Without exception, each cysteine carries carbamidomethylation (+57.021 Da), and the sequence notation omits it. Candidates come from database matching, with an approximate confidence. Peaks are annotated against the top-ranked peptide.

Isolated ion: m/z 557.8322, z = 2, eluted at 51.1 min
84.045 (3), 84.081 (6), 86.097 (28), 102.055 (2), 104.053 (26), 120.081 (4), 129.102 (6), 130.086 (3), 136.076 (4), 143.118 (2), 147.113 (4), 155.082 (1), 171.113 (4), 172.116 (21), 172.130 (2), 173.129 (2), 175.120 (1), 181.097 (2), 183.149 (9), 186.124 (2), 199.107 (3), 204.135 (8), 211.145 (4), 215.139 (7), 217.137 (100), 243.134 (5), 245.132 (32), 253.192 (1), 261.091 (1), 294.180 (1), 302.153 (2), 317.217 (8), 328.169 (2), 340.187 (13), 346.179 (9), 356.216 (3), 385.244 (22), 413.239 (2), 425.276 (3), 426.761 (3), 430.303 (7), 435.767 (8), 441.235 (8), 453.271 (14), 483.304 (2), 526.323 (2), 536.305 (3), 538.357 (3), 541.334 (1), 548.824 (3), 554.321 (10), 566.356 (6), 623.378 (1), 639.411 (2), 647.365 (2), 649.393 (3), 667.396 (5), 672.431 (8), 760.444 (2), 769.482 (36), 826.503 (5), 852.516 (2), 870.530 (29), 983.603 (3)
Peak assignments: 217.137 a_2; 769.482 y_7; 245.132 b_2; 870.530 y_8; 86.097 imm. L/I; 104.053 imm. M; 385.244 y_7(2+); 453.271 PIEL internal; 340.187 PIE internal; 346.179 b_3; 183.149 PI-CO internal; 204.135 y_2; 672.431 y_6; 317.217 y_3; 441.235 TPIE internal; 435.767 y_8(2+); 215.139 IT internal; 430.303 y_4; 129.102 y_1-H2O; 84.081 imm. K-NH3; 566.356 PIELL internal; 243.134 IE internal; 211.145 PI internal; 147.113 y_1; 171.113 LG internal; 84.045 imm. E-H2O; 199.107 TP internal; 425.276 ITPI internal; 426.761 y_8-H2O(2+); 356.216 IEL internal; 548.824 parent-H2O(2+); 130.086 y_1-NH3; 483.304 y_9-H2O(2+); 186.124 y_2-H2O; 852.516 y_8-H2O; 143.118 LG-CO internal; 413.239 ELLG internal; 102.055 imm. E; 328.169 b_3-H2O; 181.097 TP-H2O internal; 541.334 y_5-H2O; 623.378 PIELLG internal
Leading candidate: MITPIELLGK
Match probability: 99%
Modified residues: none | Theoretical neutral mass: 1113.6468 Da | Precursor mass error: +2.8 ppm | Matched intensity: 85% | Species: Anaerostipes caccae | Peptide ends: one end was not made by the enzyme

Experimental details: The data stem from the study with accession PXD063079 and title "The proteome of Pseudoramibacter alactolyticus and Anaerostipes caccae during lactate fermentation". Organisms in this study: Anaerostipes caccae and Pseudoramibacter alactolyticus. Proteolysis: trypsin. MS/MS on Q Exactive, fragmentation by HCD.